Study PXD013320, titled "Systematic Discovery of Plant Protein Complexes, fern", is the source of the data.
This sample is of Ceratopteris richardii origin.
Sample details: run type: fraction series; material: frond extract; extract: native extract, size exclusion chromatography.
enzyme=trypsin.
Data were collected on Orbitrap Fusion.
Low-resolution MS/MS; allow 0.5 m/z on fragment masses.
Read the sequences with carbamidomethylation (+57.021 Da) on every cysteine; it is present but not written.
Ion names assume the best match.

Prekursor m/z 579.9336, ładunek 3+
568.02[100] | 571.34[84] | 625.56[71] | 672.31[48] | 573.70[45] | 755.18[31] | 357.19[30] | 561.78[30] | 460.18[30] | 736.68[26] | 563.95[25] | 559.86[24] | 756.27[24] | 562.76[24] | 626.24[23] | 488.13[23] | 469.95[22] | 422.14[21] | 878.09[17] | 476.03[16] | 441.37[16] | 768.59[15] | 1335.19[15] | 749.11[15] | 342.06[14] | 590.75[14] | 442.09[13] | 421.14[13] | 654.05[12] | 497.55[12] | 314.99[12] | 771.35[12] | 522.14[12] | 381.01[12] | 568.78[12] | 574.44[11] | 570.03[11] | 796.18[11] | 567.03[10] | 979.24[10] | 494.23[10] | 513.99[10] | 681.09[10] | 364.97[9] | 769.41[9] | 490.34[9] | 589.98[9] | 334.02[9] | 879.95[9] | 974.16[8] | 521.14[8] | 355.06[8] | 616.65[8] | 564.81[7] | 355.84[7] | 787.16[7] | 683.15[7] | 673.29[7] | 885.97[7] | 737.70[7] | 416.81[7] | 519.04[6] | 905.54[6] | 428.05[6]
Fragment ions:
y7++	422.14
y9++ +AE	522.14
y10++ +H	590.75
y11++ +A	625.56
y13++ +MQ	755.18
b4	488.13
y11-H2O++	616.65
b3-H2O	342.06
a4 or y12+++	460.18
Proposed sequence: EVMQAHAEVNDEHTK
Match confidence: 0.99
Modified residues: none | Chemical formula: C71H112N22O27S | Calculated mass: 1736.7788 Da | Precursor error: +0.1 ppm | Intensity explained: 19% | Backbone bonds with an ion: 5 of 14